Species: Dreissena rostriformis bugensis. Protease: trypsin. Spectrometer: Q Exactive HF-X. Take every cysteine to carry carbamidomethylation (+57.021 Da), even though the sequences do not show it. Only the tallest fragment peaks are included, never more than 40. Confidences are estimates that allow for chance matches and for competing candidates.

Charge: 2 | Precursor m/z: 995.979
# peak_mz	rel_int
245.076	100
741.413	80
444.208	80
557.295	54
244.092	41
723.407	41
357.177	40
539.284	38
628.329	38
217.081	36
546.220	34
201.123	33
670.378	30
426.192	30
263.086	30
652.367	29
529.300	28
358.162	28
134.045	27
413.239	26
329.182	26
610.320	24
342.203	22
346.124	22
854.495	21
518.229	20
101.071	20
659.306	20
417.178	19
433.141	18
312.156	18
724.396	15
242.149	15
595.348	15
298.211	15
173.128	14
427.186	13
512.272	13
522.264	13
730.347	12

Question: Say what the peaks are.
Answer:
  134.05 y1
  263.09 y2
  201.12 b2
  329.18 b3
  444.21 b4
  557.30 b5
  670.38 b6
  741.41 b7
  854.50 b8
  245.08 y2-H2O
  312.16 b3-NH3
  426.19 b4-H2O
  427.19 b4-NH3
  539.28 b5-H2O
  652.37 b6-H2O
  723.41 b7-H2O
  724.40 b7-NH3
  173.13 a2
  529.30 a5
  217.08 int SE
  242.15 int LQ
  244.09 int QD
  298.21 int IIA
  342.20 int DII
  346.12 int SEE
  357.18 int LQD
  358.16 int DEL
  413.24 int DIIA
  417.18 int LGMD
  433.14 int GMDE
  101.07 Imm-Q

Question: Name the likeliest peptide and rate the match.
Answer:
- SLQDIIAILGMDELSEED (0.99)